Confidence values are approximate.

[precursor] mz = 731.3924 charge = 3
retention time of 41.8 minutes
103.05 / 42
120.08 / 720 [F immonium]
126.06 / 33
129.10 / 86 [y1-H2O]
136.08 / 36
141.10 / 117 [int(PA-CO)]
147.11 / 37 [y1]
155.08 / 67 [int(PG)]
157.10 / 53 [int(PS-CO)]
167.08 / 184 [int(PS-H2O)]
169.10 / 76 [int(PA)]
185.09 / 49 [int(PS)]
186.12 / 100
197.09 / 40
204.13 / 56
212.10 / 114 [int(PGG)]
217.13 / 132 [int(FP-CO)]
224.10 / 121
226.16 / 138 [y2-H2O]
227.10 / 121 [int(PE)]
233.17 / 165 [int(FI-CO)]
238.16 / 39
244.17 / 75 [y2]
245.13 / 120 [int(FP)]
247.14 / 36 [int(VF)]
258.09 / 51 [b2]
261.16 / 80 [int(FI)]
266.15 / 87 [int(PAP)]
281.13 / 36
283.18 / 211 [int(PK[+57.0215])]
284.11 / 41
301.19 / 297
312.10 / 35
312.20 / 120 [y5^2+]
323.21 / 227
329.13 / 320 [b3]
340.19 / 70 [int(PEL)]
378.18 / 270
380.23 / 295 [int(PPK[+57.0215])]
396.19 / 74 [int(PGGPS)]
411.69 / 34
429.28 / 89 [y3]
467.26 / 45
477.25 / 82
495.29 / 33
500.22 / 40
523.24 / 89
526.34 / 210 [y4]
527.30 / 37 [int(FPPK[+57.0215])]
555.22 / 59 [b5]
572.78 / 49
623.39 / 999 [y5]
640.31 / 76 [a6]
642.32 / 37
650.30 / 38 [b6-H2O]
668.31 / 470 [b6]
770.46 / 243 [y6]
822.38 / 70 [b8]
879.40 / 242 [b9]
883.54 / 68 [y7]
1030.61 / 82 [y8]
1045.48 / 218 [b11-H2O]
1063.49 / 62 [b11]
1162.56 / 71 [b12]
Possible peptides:
1. C[+57.0215]PAPELPGGPSVFIFPPK[+57.0215]PK | possible
2. C[+57.0215]PAPELPGGPSVFIFPPKPK[+57.0215] | unlikely

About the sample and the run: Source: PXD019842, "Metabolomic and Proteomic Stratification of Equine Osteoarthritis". Sample: Equus caballus. The sample: material: synovial fluid; extract: native (no depletion). Proteins were cut into peptides with trypsin. Acquisition was done on Q Exactive.